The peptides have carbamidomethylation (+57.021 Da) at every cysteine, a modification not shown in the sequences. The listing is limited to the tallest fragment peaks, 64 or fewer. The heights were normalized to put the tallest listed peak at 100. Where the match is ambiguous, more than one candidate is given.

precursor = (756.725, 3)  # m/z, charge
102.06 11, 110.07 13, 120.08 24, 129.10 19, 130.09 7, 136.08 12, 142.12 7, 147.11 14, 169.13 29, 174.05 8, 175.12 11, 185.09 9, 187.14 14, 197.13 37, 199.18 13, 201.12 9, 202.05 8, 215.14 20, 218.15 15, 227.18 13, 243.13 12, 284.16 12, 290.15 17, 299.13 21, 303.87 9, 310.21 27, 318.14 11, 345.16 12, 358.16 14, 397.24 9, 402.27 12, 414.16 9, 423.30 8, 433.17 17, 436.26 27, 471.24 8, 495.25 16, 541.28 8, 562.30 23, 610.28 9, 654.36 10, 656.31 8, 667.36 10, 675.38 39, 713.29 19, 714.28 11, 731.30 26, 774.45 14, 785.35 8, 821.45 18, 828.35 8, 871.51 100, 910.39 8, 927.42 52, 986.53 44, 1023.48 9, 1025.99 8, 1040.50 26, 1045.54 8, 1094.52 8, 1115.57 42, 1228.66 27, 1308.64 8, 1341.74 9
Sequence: W[Dioxidation]VDPNSPVLLEDPVLCALAK, probability 90%
Share of listed intensity explained: 83%; Cleavages seen: 15 of 19; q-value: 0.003; Observed mass: 2267.153 Da; Order taken from the database: W1-V2, P4-S6, A17-L18
Peaks accounted for:
871.51  y8
927.42  b8
986.53  y9
1115.57  y10
675.38  y6
197.13  internal PV
169.13  internal PV-CO
310.21  internal PVL
436.26  y8^2
1228.66  y11
731.30  b6
1040.50  b9
562.30  y5
299.13  internal PNS
215.14  internal LE-CO
129.10  y1-H2O
713.29  b6-H2O
290.15  a2
433.17  b3
495.25  internal PNSPV
218.15  y2
358.16  internal LED
774.45  y7
147.11  y1
199.18  internal LL-CO
227.18  internal LL
284.16  internal SPV
345.16  internal LCA
402.27  y4
243.13  internal LE
102.06  imm E
318.14  b2
714.28  b6-NH3
654.36  internal PVLCAL
667.36  internal PVLLED
185.09  internal SP
201.12  y2-NH3
397.24  internal SPVL
1023.48  b9-NH3
1341.74  y12
414.16  internal DPNS
423.30  internal PVLL
471.24  internal LLED
828.35  b7
541.28  internal PVLCA
910.39  b8-NH3
130.09  y1-NH3

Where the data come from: Sample organism: Homo sapiens. For digestion, trypsin was used. Fragmentation by HCD; spectra measured on Q Exactive.